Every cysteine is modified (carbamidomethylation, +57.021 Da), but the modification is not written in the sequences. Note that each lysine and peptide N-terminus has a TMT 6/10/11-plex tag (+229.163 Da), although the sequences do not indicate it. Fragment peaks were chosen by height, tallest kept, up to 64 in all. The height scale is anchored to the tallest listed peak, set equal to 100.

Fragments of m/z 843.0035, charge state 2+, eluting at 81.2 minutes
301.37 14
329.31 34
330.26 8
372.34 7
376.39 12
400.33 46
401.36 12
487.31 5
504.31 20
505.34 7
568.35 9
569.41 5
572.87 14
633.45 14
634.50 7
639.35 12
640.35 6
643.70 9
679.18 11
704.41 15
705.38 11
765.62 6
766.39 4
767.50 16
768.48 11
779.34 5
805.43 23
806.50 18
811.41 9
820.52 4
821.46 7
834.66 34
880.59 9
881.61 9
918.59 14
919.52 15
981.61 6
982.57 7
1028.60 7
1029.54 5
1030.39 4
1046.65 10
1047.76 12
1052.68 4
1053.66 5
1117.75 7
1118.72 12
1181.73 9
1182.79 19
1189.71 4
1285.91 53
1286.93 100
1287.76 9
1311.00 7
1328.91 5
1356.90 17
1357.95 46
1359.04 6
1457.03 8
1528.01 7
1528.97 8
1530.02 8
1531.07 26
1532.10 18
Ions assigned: 301.37: a(1); 329.31: b(1); 372.34: a(2); 376.39: y(1); 400.33: b(2); 401.36: b(2) 13C; 487.31: y(2)-NH3; 504.31: y(2); 505.34: y(2) 13C; 568.35: b(4); 633.45: y(3); 634.50: y(3) 13C; 639.35: b(5); 640.35: b(5) 13C; 643.70: y(10)^2; 679.18: y(11)^2; 704.41: y(4); 767.50: b(6); 805.43: y(5); 880.59: b(7); 918.59: y(6); 981.61: b(8); 1028.60: y(7)-H2O; 1046.65: y(7); 1052.68: b(9); 1117.75: y(8); 1181.73: b(10); 1285.91: y(10); 1356.90: y(11)
Match: VAPAAQLTAEQK, probability 0.99
Theoretical neutral mass: 1683.9925 Da | Precursor mass error: -0.0 ppm | Bonds covered: 10 of 11 | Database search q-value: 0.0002 | Species: Paratrimastix pyriformis | Precursor neutral mass: 1683.992 Da

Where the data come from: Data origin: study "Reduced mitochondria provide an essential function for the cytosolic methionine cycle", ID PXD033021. The origin of the sample is Paratrimastix pyriformis. Sample conditions: material: cells; tmt channels: differential centrifugation subcellular fractions (LOPIT). The sample was digested using trypsin. Precursors were fragmented using CID; instrument: Orbitrap Fusion. Fragment masses are of low resolution, good to about 0.5 m/z.